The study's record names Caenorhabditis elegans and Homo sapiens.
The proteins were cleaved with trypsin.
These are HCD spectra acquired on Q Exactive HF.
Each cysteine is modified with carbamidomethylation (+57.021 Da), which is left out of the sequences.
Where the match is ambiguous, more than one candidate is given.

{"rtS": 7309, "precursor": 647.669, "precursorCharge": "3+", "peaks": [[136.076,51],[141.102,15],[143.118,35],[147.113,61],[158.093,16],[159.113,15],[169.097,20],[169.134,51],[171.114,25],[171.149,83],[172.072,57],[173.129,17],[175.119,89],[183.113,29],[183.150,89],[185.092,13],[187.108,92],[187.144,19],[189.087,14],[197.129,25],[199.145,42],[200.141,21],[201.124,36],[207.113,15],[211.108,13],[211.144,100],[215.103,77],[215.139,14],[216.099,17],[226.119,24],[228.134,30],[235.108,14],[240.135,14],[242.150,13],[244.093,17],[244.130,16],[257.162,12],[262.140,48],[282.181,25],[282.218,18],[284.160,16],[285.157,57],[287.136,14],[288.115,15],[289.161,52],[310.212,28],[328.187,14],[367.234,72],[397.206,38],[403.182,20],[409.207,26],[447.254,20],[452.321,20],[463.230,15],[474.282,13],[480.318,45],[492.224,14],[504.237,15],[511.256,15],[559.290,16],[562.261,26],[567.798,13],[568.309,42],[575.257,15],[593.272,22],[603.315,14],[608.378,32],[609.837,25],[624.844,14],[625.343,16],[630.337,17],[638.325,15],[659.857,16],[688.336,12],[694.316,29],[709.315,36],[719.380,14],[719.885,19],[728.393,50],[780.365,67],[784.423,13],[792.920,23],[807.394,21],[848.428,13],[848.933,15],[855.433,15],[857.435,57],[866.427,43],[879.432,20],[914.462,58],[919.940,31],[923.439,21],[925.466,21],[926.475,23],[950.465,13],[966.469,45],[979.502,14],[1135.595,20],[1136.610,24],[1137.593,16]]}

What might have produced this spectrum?
#1 LNEEHLRELLTTMGER, probability 0.99

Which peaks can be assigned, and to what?
158.093 = y1-NH3, 175.119 = y1, 200.141 = a2, 211.108 = b2-NH3, 228.134 = b2, 287.136 = y2-NH3, 492.224 = y4, 511.256 = b8++, 559.290 = b9-NH3++, 567.798 = b9++, 575.257 = y5-H2O, 593.272 = y5, 603.315 = y10++, 659.857 = y11++, 694.316 = y6, 719.380 = y12-H2O++, 719.885 = y12-NH3++, 728.393 = y12++, 792.920 = y13++, 807.394 = y7, 848.428 = y14-H2O++, 848.933 = y14-NH3++, 857.435 = y14++, 914.462 = y15++

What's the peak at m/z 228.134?
The identity of the m/z 228.134 peak is b2: the first 2 residues (LN), charge 1+.

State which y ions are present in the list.
y1, y4, y5, y6, y7, y10, y11, y12, y13, y14 and y15.

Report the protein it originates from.
Myosin regulatory light chain (mlc-4, Q09510, Caenorhabditis elegans), residues 118 to 133.